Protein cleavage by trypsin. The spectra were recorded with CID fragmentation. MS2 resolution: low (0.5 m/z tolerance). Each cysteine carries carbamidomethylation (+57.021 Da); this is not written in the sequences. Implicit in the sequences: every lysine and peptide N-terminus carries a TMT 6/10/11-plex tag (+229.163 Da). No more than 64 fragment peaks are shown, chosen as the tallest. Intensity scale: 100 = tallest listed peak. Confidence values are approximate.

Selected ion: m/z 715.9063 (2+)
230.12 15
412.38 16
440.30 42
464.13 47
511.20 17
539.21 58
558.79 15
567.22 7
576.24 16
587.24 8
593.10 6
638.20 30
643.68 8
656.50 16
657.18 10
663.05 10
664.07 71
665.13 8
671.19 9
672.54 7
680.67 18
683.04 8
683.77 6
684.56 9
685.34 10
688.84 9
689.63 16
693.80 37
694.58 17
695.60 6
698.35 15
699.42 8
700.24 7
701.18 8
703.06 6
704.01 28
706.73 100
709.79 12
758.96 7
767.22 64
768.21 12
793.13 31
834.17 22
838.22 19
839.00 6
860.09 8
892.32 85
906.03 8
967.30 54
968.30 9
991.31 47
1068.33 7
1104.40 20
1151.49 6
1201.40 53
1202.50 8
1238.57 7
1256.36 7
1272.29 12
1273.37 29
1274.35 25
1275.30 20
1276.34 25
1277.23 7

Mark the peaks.
440.30 is b2, 464.13 is y4, 511.20 is a3, 539.21 is b3, 593.10 is y5, 638.20 is b4, 664.07 is y6, 665.13 is y6 M+1, 706.73 is parent-18^2, 767.22 is b5, 768.21 is b5 M+1, 793.13 is y7, 838.22 is b6, 892.32 is y8, 967.30 is b7, 968.30 is b7 M+1, 991.31 is y9, 1068.33 is b8, 1104.40 is y10, 1151.49 is b9-18, 1238.57 is b10-18, 1256.36 is b10

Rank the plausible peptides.
  PLVVEAETTSR (firm)

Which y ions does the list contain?
y4, y5, y6, y7, y8, y9 and y10.

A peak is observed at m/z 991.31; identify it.
The signal at m/z 991.31 corresponds to y9, namely the last 9 residues (VVEAETTSR), charge 1+.

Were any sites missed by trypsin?
No missed cleavages.

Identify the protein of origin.
3-hydroxy-3-methylglutaryl-coenzyme A reductase (Hmgcr, Q01237), residues 402 to 412.